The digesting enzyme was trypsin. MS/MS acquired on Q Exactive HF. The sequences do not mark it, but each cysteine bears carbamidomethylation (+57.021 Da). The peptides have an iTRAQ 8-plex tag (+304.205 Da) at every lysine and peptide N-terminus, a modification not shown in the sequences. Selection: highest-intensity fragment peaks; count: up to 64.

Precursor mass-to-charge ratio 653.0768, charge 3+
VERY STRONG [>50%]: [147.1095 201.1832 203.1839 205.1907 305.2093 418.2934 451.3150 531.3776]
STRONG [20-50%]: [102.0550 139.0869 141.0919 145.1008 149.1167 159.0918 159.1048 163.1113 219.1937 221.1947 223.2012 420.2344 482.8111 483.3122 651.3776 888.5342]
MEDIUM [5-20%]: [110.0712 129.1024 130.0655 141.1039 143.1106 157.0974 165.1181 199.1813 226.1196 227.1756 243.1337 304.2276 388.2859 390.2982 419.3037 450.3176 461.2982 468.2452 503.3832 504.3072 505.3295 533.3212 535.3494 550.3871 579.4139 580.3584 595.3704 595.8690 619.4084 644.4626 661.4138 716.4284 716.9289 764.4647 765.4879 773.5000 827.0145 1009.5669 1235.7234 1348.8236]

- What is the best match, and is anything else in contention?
  ILIEDWKK
How sure: 99%

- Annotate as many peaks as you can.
  102.0550 → E immonium
159.0918 → W immonium
305.2093 → cleaved tag
390.2982 → a1
418.2934 → b1
451.3150 → y1
503.3832 → a2
531.3776 → b2
535.3494 → y3 2+
644.4626 → b3
773.5000 → b4
888.5342 → b5

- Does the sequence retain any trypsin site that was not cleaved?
  The missed-cleavage count is 1, with no cut after K7.